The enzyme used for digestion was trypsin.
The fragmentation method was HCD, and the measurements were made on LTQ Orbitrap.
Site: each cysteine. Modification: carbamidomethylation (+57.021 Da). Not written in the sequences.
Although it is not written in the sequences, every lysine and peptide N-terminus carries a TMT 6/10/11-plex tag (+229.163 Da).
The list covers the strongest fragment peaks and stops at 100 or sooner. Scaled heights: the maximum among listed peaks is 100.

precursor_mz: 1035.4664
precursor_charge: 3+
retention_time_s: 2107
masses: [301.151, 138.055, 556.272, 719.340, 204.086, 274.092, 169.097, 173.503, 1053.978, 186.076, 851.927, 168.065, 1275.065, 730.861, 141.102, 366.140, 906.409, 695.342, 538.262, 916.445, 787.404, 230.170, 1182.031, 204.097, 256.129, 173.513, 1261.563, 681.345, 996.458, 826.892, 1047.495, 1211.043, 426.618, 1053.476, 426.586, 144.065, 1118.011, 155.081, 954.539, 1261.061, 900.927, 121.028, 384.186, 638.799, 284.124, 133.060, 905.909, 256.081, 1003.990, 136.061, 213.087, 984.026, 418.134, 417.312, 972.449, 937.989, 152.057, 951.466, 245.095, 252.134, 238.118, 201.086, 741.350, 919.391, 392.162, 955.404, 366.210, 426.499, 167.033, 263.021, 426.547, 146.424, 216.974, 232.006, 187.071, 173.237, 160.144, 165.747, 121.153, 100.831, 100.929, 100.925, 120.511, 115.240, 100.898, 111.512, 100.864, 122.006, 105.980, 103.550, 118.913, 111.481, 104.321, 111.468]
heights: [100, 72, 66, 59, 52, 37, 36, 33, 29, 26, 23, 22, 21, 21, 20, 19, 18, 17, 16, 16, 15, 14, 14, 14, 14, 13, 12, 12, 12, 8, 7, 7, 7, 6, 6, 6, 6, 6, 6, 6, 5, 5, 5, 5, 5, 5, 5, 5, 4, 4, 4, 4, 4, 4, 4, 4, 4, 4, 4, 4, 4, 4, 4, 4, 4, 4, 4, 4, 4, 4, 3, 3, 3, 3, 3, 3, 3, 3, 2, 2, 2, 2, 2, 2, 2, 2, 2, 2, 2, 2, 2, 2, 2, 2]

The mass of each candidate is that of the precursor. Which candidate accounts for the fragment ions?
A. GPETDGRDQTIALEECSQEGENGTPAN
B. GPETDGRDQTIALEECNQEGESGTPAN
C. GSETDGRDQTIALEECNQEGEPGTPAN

Selected: C, GSETDGRDQTIALEECNQEGEPGTPAN. The b and y ions that match come to 3 for A, 3 for B and 16 for C.

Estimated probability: 99%
Assigned peaks:
133.060 → y1
204.097 → y2
301.151 → y3
556.272 → y6
719.340 → b5
1047.495 → b8
638.799 → b10++
695.342 → b11++
730.861 → b12++
787.404 → b13++
851.927 → b14++
916.445 → b15++
996.458 → b16++
1053.476 → b17++
1182.031 → b19++
1275.065 → b21++
187.071 → y2-NH3
284.124 → y3-NH3
384.186 → y4-H2O
538.262 → y6-H2O
238.118 → internal-PGT-H2O
256.129 → internal-PGT
230.170 → tag ion